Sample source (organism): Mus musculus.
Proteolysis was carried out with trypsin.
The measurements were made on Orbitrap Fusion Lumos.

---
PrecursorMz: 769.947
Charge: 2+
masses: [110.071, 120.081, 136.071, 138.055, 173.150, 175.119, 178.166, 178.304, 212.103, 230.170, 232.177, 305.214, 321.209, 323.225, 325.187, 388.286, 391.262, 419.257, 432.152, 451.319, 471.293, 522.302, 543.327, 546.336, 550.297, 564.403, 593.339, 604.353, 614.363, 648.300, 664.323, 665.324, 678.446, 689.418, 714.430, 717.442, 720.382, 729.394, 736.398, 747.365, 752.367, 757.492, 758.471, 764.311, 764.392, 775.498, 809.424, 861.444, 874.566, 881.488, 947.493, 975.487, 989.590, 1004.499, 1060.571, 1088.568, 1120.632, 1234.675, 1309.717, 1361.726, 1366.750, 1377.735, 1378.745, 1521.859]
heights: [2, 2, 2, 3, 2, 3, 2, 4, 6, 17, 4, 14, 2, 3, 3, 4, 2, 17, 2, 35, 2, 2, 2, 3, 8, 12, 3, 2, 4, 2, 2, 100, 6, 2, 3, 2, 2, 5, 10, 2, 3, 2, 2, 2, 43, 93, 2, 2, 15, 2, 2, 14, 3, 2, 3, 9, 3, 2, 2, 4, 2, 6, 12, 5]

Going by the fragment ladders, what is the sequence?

In neutral form, the 2+ precursor at m/z 769.947 has a mass of 1537.879 Da.

We read the y series from the C-terminus, starting from water plus a proton (19.018):
y1 451.319: +432.301 = K(+304.21)
y2 564.403: +113.084 = L/I
y3 678.446: +114.043 = N
y4 775.498: +97.052 = P
y5 874.566: +99.068 = V
y6 989.590: +115.024 = D
y7 1120.632: +131.042 = M
The gap from the last y ion to the whole peptide (MH+) is 418.25, which corresponds to N with the terminal +304.21

Reading the b ions from the N-terminus, with a proton (1.007) as the start:
b1 419.257: +418.250 = N with the terminal +304.21
b2 550.297: +131.040 = M
b3 665.324: +115.027 = D
b4 764.392: +99.068 = V
b5 861.444: +97.052 = P
b6 975.487: +114.043 = N
b7 1088.568: +113.081 = L/I
Step from the last b ion to MH+ less water: 432.31 = K(+304.21)

[TMTpro]-NMDVPNIK[TMTpro], calculated mass 1537.878 Da, is the peptide that was matched. The ladders do not distinguish L from I.

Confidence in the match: 0.99
What each peak is: 451.32 is y1, 564.40 is y2, 678.45 is y3, 775.50 is y4, 874.57 is y5, 989.59 is y6, 1120.63 is y7, 419.26 is b1, 550.30 is b2, 665.32 is b3, 764.39 is b4, 861.44 is b5, 975.49 is b6, 1088.57 is b7, 757.49 is y4-H2O, 758.47 is y4-NH3, 648.30 is b3-NH3, 747.37 is b4-NH3, 391.26 is a1, 522.30 is a2, 736.40 is a4, 947.49 is a6, 1060.57 is a7, 212.10 is int PN, 325.19 is int PNI, 305.21 is cleaved tag